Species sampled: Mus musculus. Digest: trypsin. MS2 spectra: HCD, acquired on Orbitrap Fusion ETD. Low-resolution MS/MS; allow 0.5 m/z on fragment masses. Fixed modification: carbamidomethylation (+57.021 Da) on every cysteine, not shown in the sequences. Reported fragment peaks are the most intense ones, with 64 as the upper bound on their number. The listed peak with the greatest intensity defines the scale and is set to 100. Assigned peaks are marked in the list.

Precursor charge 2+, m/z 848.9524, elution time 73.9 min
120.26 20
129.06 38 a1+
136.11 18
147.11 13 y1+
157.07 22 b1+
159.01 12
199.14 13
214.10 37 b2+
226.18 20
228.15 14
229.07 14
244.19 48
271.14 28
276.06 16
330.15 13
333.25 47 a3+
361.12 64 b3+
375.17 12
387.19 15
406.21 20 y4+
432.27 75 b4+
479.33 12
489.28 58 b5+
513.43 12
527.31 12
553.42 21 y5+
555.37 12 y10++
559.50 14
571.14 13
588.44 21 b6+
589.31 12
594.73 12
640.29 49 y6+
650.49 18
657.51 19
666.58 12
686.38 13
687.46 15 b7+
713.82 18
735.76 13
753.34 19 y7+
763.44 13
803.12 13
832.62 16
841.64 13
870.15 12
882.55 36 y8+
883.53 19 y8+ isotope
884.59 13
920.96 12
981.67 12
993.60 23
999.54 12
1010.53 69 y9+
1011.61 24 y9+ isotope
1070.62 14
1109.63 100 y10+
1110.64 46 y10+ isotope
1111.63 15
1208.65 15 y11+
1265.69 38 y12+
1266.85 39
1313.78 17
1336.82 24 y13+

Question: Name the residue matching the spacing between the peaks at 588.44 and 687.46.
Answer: The observed gap, 99.02, agrees with the residue mass of valine (V), 99.07.

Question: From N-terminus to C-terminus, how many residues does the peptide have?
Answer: Length: 16 residues.

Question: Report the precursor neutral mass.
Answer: 1695.890 Da, where the mass equals 2 times (m/z − 1.00728).

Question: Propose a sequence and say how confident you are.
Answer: {"[Carbamyl]-LGFAGVVQEISFGTTK": "highly likely, 90%"}

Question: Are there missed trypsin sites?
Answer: The peptide contains none.